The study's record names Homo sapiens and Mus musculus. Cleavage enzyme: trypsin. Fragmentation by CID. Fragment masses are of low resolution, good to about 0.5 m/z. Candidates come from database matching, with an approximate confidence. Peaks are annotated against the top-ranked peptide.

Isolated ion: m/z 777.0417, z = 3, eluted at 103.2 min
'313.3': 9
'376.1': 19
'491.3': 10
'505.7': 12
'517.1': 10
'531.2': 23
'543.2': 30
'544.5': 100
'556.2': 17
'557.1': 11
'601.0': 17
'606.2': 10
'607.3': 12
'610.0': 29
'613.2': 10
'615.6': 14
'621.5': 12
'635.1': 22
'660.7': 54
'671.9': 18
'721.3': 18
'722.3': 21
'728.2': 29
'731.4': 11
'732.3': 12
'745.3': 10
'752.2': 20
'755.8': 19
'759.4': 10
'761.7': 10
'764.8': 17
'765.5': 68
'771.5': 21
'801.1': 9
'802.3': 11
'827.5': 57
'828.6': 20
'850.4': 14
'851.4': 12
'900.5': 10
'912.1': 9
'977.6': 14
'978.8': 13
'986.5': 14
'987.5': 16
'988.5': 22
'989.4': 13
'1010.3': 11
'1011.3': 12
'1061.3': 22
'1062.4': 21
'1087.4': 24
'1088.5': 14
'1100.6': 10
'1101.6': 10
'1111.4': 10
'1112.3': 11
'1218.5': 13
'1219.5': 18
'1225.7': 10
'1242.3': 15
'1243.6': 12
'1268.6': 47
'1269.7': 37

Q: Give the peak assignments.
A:
  376.1 y(1)
  491.3 y(2)
  505.7 y(6)++
  543.2 b(3)
  544.5 b(8)++
  556.2 y(7)++
  606.2 y(3)
  610.0 b(9)++
  621.5 y(8)++
  660.7 b(10)++
  721.3 y(4)
  728.2 y(10)++
  731.4 b(11)-H2O++
  850.4 y(5)
  977.6 b(15)++
  988.5 b(7)
  989.4 b(7) isotope
  1010.3 y(6)
  1087.4 b(8)
  1088.5 b(8) isotope
  1111.4 y(7)
  1218.5 b(9)
  1242.3 y(8)

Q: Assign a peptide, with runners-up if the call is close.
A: {"[TMT6plex]-AEIPFSNVMTC[Carbamidomethyl]EDDDK[TMT6plex]": "99%"}